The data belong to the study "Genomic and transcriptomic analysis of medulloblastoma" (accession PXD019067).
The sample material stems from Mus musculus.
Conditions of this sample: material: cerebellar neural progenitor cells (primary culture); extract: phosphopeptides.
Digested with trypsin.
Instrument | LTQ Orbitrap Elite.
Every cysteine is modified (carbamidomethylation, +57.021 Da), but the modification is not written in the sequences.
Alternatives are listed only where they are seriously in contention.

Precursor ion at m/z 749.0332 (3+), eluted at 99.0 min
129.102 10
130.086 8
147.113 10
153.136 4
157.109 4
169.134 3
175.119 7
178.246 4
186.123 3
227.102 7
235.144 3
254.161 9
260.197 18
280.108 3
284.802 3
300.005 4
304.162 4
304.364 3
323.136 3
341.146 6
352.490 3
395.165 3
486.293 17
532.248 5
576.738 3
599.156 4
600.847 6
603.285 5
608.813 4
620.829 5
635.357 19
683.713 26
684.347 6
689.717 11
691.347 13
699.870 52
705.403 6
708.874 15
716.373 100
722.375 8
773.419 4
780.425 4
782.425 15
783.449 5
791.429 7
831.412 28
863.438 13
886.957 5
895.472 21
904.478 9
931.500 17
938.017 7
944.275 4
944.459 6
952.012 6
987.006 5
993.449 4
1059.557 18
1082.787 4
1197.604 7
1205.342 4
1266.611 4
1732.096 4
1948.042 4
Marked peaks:
ion	m/z
y1 +K	147.113
y2 +L	260.197
y4 +PE	486.293
b2 +RP	254.161
b7	705.403
b9 +PE	931.500
b11++ +IR	600.847
b12++ +S[Phospho]	684.347
b18++	993.449
y1-H2O	129.102
y1-NH3	130.086
y8-H3PO4	780.425
y11-H3PO4++	608.813
b12-H3PO4++	635.357
b16-H3PO4++	831.412
b18-H3PO4++	944.459
precursor-H3PO4+++	716.373
internal-PE	227.102
Proposed peptide: RPGPPLSPEIRS[Phospho]PAGS[Phospho]PELK
Reliability: good, 90%
Molecular formula: C92H155N27O34P2
Calculated mass: 2244.0705 Da
Explained intensity: 44%
Order taken from the database: R1-P2, G3-S7, P8-E9, I10-R11, P13-S16, P17-E18